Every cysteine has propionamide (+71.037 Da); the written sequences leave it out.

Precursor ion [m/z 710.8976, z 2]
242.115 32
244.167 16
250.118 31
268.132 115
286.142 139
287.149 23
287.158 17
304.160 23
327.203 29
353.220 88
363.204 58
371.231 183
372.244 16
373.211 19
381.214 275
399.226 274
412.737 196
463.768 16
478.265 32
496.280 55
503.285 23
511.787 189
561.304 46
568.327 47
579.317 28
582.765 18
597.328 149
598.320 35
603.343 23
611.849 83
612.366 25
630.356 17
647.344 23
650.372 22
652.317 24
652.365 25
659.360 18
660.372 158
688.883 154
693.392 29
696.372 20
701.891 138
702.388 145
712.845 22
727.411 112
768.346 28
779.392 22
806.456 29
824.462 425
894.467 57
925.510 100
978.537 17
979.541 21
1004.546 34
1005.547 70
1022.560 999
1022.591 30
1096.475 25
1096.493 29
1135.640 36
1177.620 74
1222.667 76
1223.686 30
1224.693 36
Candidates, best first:
  TPSLPTPPTREPK [99%]
Modified residues: none
Elemental formula: C63H105N17O20
Theoretical neutral mass: 1419.7722 Da
Matched intensity: 79%
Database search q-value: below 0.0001
Order not shown by the fragments: T9-R10, P12-K13
Fragment assignments:
mz,ion
244.167,y2
268.132,b3-H2O
286.142,b3
371.231,a4
373.211,y3
381.214,b4-H2O
399.226,b4
412.737,y7++
478.265,b5-H2O
496.280,b5
511.787,y9++
568.327,y10++
579.317,b6-H2O
597.328,b6
611.849,y11++
630.356,y5
660.372,y12++
701.891,precursor-H2O++
702.388,precursor-NH3++
727.411,y6
806.456,y7-H2O
824.462,y7
925.510,y8
1004.546,y9-H2O
1005.547,y9-NH3
1022.560,y9
1135.640,y10
1177.620,b11
1222.667,y11

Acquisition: Organism: Homo sapiens. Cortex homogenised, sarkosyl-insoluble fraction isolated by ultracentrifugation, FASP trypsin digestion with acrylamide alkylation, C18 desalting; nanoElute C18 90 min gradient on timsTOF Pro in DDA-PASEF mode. Experimental condition: material: cerebral cortex; clinical group: Alzheimer disease; extract: sarkosyl-insoluble fraction. Digestion: trypsin. Spectra were acquired on timsTOF Pro.